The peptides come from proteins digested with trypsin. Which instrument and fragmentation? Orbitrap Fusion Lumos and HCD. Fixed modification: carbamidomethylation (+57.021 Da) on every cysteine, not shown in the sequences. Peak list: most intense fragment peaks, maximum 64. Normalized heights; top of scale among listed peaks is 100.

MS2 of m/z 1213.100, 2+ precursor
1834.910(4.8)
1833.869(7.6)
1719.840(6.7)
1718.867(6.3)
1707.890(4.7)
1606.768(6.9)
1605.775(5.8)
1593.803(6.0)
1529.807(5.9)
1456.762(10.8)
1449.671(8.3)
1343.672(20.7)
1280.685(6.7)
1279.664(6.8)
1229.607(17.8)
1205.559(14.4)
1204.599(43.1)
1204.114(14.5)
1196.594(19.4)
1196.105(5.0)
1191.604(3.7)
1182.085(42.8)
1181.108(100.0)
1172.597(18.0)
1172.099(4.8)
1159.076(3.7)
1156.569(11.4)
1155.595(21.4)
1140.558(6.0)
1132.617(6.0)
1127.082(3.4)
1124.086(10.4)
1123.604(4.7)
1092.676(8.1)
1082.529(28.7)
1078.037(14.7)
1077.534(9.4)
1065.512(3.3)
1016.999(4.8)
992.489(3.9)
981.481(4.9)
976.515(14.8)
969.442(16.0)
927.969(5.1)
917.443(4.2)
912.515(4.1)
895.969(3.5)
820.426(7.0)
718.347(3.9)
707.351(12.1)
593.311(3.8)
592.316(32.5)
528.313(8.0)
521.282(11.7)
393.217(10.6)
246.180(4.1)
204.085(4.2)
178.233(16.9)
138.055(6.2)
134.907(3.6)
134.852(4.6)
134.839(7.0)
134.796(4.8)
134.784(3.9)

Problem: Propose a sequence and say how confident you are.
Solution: N[Deamidated]GVGLEFNHLFGYGVLDAGAM[Oxidation]VK - confident

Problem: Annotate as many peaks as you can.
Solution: {"246.18": "y2", "393.22": "y3", "521.28": "y5", "592.32": "y6", "707.35": "y7", "820.43": "y8", "976.52": "y10", "1196.59": "y12", "1343.67": "y13", "1456.76": "y14", "1593.80": "y15", "927.97": "y17²⁺", "992.49": "y18²⁺", "1077.53": "y20²⁺", "1127.08": "y21²⁺", "1155.60": "y22²⁺", "718.35": "b7", "969.44": "b9", "1082.53": "b10", "1229.61": "b11", "1449.67": "b13", "1605.78": "b15", "1718.87": "b16", "1833.87": "b17", "917.44": "b17²⁺", "981.48": "b19²⁺", "1017.00": "b20²⁺", "528.31": "y6-CH4SO", "912.52": "y10-CH4SO", "895.97": "y17-CH4SO²⁺", "1065.51": "b10-NH3", "1181.11": "precursor-CH4SO²⁺", "1204.11": "precursor-H2O²⁺", "1204.60": "precursor-NH3²⁺", "1078.04": "y20²⁺ 13C", "1606.77": "b15 13C"}

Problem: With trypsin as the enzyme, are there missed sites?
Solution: Missed sites: 0.

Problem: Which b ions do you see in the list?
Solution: b7, b9, b10, b11, b13, b15, b16, b17, b19 and b20.

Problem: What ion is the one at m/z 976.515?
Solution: For m/z 976.515, the assignment is y10: the last 10 residues (GVLDAGAMVK), charge 1+.

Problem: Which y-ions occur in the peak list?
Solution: y2, y3, y5, y6, y7, y8, y10, y12, y13, y14, y15, y17, y18, y20, y21 and y22.